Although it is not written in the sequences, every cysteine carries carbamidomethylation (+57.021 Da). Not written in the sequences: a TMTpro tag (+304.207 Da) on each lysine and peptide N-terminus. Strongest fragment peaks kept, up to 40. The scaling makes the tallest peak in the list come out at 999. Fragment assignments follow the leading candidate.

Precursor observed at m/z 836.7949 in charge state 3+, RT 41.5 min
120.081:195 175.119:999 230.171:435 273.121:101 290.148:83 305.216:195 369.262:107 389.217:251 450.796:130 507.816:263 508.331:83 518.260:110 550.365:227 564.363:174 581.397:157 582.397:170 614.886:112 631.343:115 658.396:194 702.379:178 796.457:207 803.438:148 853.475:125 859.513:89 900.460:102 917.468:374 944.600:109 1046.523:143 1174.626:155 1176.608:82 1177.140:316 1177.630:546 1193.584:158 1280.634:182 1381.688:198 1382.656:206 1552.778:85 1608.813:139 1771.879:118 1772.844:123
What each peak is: y1 +R at 175.119, y2 +D at 290.148, y3 +V at 389.217, y4 +E at 518.260, y5 +I at 631.343, y6 +A at 702.379, y7 +T at 803.438, y8 +N at 917.468, y9 +E at 1046.523, y10 +F at 1193.584, y11 +S at 1280.634, y12 +T at 1381.688, y15 +GGI at 1608.813, y16 +Y at 1771.879, b1++ +K at 369.262, b2++ +Y at 450.796, b4++ +GG at 507.816, b5++ +I at 564.363, b6++ +T at 614.886, b7++ +S at 658.396, b9++ +FE at 796.457, b10++ +N at 853.475, y2-NH3 at 273.121, y8-NH3 at 900.460, imm(F) at 120.081, cleaved tag at 305.216
Leading candidate: KYGGITSFENTAIEVDR
Reliability: 99%
Other candidates: none found
Modified residues: only the fixed ones; Calculated mass: 2507.3517 Da; Explained intensity: 65%; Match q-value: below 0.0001; From protein: Sodium-dependent proline transporter (Slc6a7, Q6PGE7); Position in protein: 610-626; Neutral mass: 2507.363 Da

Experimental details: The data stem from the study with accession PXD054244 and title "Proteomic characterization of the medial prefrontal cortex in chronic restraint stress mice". Source organism: Mus musculus. The proteins were cleaved with trypsin. The peptides were measured on Orbitrap Fusion Lumos.